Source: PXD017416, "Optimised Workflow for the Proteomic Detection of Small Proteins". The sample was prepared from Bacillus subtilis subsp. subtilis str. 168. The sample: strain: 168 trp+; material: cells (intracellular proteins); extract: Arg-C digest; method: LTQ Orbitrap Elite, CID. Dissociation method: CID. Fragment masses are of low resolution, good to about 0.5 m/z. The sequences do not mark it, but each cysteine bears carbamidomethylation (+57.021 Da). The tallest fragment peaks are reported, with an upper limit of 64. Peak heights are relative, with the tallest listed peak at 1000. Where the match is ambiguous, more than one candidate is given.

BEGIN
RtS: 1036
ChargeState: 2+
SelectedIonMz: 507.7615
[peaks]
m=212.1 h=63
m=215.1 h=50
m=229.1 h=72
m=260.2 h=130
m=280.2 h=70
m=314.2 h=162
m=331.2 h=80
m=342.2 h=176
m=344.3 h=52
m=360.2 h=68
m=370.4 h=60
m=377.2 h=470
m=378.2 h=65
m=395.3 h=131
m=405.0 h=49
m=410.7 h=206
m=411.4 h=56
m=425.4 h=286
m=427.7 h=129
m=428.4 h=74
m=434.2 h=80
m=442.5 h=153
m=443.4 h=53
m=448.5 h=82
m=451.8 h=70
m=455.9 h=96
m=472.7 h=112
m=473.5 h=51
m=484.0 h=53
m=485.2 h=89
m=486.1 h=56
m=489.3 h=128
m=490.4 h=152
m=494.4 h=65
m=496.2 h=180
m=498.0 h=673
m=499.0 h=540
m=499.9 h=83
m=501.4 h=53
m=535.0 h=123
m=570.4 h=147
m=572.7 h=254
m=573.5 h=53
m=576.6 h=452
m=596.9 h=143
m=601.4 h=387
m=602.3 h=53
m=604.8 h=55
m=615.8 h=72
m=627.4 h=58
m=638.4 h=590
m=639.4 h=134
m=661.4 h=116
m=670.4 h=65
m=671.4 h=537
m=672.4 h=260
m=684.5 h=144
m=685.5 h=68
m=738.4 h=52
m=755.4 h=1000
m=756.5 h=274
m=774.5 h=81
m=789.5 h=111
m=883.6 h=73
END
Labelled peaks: y2 +NF (280.2); y3 +P (377.2); y5 +IH (627.4); y6 +G (684.5); y7 +A (755.4); y8 +K (883.6); y8++ (442.5); b2 +MK (260.2); b3 +A (331.2); b5 +GI (501.4); b6 +H (638.4); b8++ +PN (425.4); y7-NH3 (738.4); b3-NH3 (314.2); b6 isotope (639.4); y6 isotope (685.5); y7 isotope (756.5)
Possible identities: {"MKAGIHPNF": "firm"}
Modified residues: none
Chemical formula: C46H71N13O11S
Precursor error: -3.2 ppm
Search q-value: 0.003
Observed mass: 1013.508 Da
Specificity: one end was not made by the enzyme
Stretches of unproven order: none